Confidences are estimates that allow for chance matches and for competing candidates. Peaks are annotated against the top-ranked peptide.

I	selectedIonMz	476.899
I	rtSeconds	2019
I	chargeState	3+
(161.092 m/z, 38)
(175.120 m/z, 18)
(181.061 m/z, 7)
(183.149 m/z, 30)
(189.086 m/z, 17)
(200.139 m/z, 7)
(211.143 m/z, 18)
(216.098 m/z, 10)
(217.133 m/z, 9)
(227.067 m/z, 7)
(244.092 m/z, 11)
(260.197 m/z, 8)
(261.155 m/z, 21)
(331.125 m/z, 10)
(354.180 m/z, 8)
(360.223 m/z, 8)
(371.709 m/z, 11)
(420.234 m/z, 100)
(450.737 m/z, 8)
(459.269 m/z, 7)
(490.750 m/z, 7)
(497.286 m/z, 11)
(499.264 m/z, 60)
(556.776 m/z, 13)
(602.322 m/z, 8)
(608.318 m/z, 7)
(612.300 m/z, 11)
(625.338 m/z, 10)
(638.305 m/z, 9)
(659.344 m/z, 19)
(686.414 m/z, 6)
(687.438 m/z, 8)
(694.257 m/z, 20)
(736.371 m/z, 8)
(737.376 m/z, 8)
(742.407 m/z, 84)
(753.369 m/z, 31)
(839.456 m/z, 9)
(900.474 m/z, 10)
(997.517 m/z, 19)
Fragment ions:
y2: 261.155
y3: 360.223
y4: 497.286
y5: 625.338
y7: 900.474
y7(2+): 450.737
y8: 997.517
y8(2+): 499.264
y9(2+): 556.776
b2: 189.086
y5-NH3: 608.318
y6-NH3: 736.371
y8-NH3(2+): 490.750
a2: 161.092
internal-SQD: 331.125
internal-PFQQH: 638.305
internal-PFQQHV: 737.376
Potential peptides: {"TSQDPFQQHVNK": "99%"}
Formula: C61H93N19O21; Calculated monoisotopic mass: 1427.6793 Da; Backbone bonds with an ion: 8 of 11; Protein: U3 small nucleolar RNA-associated protein 25 homolog (Utp25, A0A8C2QLE2); Position in protein: 183-194; Taxon: Cricetulus griseus; Measured neutral mass: 1427.675 Da; Order not shown by the fragments: T1-S2, F6-Q7, N11-K12

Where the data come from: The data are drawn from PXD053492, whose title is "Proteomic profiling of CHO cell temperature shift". The biological source of the sample is Cricetulus griseus. The sample was digested using trypsin. Instrument: Orbitrap Eclipse (fragmentation by HCD).